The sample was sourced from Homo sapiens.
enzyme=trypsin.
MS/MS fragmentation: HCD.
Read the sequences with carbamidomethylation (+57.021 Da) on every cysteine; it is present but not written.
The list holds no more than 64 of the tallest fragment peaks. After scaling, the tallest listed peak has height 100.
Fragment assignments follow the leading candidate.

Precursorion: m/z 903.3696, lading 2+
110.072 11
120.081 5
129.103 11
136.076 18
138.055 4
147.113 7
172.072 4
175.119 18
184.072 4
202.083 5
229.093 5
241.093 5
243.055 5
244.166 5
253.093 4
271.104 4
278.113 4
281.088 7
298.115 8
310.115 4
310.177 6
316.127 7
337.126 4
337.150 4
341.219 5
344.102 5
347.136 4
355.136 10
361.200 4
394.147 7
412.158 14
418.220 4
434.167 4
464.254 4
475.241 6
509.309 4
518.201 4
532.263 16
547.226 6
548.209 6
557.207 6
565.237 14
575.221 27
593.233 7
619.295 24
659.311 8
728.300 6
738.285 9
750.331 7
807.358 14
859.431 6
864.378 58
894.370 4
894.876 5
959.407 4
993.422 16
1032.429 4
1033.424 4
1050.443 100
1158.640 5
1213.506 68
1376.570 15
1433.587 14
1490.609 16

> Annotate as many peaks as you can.
y1 at 175.119; y2 at 361.200; y3 at 418.220; y4 at 475.241; y5 at 532.263; y6 at 619.295; y7 at 750.331; y8 at 807.358; y9 at 864.378; y10 at 993.422; y11 at 1050.443; y12 at 1213.506; y13 at 1376.570; y14 at 1433.587; y15 at 1490.609; b3 at 172.072; b4 at 229.093; b5 at 316.127; b8 at 593.233; y11-H2O at 1032.429; y11-NH3 at 1033.424; b5-H2O at 298.115; b6-H2O at 355.136; b7-H2O at 412.158; b8-H2O at 575.221; b9-H2O at 738.285; a8 at 565.237; parent-H2O++ at 894.370; int. GGS-H2O at 184.072; int. GGS at 202.083; int. GGY at 278.113; immonium Y at 136.076; parent-H2O++ iso1 at 894.876

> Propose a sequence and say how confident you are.
GGGGSGGYYGQ[Deamidated]GGMSGGGWR - near certain, 99%

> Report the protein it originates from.
Heterogeneous nuclear ribonucleoprotein H3 (HNRNPH3, P31942), residues 324 to 343.

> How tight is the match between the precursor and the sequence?
Expected m/z 903.3684; deviation +1.3 ppm.

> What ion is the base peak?
The ion y11 gives the peak at m/z 1050.443; it corresponds to the last 11 residues (GQGGMSGGGWR), charge 1+.

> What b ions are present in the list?
b3, b4, b5 and b8.